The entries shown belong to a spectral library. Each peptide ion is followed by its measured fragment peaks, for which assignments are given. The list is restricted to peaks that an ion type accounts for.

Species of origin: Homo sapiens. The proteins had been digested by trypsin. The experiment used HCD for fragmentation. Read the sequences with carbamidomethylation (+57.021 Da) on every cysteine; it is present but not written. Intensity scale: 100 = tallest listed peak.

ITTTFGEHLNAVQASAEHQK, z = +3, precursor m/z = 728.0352
```text
	187.145;77 a2
	197.129;35 b2-H2O
	215.139;68 b2
	249.099;25 internal EH-H2O
	257.161;49 y2-H2O
	258.146;21 y2-NH3
	267.110;51 internal EH
	298.177;22 b3-H2O
	412.232;46 y3
	441.213;27 y8-NH3 2+
	612.307;22 y5
	699.345;60 y6
	716.871;20 y13 2+
	717.376;21 y13 2+ iso1
	742.380;19 b14 2+
	770.382;77 y7
	809.893;27 y15 2+
	881.416;70 y8-NH3
	883.438;54 y16 2+
	898.443;67 y8
	925.442;19 y17-NH3 2+
	933.959;39 y17 2+
	975.977;20 y18-NH3 2+
	984.482;100 y18 2+
	997.509;37 y9
	1026.500;19 y19-NH3 2+
	1035.007;47 y19 2+
	1068.540;23 y10
	1182.592;54 y11
	1185.593;19 b11
	1284.661;18 b12
	1295.670;21 y12
```
Confidence in the match: secure, 99%

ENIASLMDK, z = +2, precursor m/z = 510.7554
```text
	84.045;13 imm. E-H2O
	84.082;22 imm. K-NH3
	86.097;100 imm. L/I
	87.056;4 imm. N
	88.040;4 imm. D
	102.056;9 a1
	104.054;2 imm. M
	129.103;20 y1-H2O
	130.087;10 y1-NH3
	147.113;16 y1
	226.083;7 b2-H2O
	244.093;6 b2
	262.140;7 y2
	339.167;4 b3-H2O
	393.181;6 y3
	593.298;8 y5
	664.336;10 y6
```
Confidence in the match: secure, 99%

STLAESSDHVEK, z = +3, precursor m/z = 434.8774
```text
	102.056;56 imm. E
	110.072;48 imm. H
	129.103;100 y1-H2O
	130.087;54 y1-NH3
	147.113;88 y1
	161.093;99 a2
	171.077;34 b2-H2O
	189.088;75 b2
	258.145;23 y2-H2O
	276.157;21 y2
	284.161;33 b3-H2O
	375.226;17 y3
	401.189;28 y7 2+
	427.160;17 internal SSDH
	456.708;60 y8-H2O 2+
	465.712;11 y8 2+
	501.231;31 y9 2+
	512.286;33 y4
	714.345;29 y6
	801.376;88 y7
	912.409;15 y8-H2O
	930.421;33 y8
	1001.460;27 y9
```
Confidence in the match: secure, 99%

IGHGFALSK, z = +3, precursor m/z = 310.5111
```text
	84.082;14 imm. K-NH3
	86.097;100 imm. L/I
	110.072;4 imm. H
	120.081;9 imm. F
	129.103;14 y1-H2O
	130.087;9 y1-NH3
	143.118;19 a2
	147.113;16 y1
	167.093;5 internal GH-CO
	171.113;3 b2
	195.089;12 internal GH
	216.135;3 y2-H2O
	234.146;10 y2
	252.110;3 internal GHG
	276.136;3 internal GFA
	347.231;2 y3
	380.212;2 y7 2+
	408.723;4 y8 2+
	418.265;2 y4
	583.299;2 b6
	622.357;5 y6
```
Confidence in the match: secure, 99%